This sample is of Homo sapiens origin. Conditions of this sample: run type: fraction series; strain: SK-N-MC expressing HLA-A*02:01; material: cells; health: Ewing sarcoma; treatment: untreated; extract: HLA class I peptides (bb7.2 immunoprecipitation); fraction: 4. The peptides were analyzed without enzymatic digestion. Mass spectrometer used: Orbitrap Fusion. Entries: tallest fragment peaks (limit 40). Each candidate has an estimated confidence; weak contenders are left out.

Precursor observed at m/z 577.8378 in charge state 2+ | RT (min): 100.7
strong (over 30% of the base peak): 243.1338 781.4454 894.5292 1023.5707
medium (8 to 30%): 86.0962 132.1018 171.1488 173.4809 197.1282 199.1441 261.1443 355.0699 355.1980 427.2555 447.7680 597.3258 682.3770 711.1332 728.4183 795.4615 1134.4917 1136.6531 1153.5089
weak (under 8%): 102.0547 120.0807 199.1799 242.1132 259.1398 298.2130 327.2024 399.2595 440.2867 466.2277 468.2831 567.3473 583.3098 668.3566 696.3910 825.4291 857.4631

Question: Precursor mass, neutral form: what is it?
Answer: 1153.661 Da, found by subtracting 1.00728 from the m/z and multiplying the difference by 2.

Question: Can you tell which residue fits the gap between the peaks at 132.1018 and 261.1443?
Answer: Between the peaks lies a gap of 129.0425, matching glutamate (E), for which the residue mass is 129.0426.

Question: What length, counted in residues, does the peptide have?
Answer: 11 residues long.

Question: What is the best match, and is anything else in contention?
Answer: VVVEPSGLLEL, probability 99%

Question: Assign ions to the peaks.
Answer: immonium L/I at 86.0962 | immonium E at 102.0547 | y1 at 132.1018 | a2 at 171.1488 | b2 at 199.1441 | internal PSG at 242.1132 | y2-H2O at 243.1338 | y2 at 261.1443 | b3 at 298.2130 | internal PSGL at 355.1980 | a4 at 399.2595 | b4 at 427.2555 | internal PSGLL at 468.2831 | internal PSGLLE at 597.3258 | b7 at 668.3566 | y7 at 728.4183 | b8 at 781.4454 | y8 at 857.4631 | b9 at 894.5292 | b10 at 1023.5707

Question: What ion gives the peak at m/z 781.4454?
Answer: m/z 781.4454, ion b8, the first 8 residues (VVVEPSGL), charge 1+.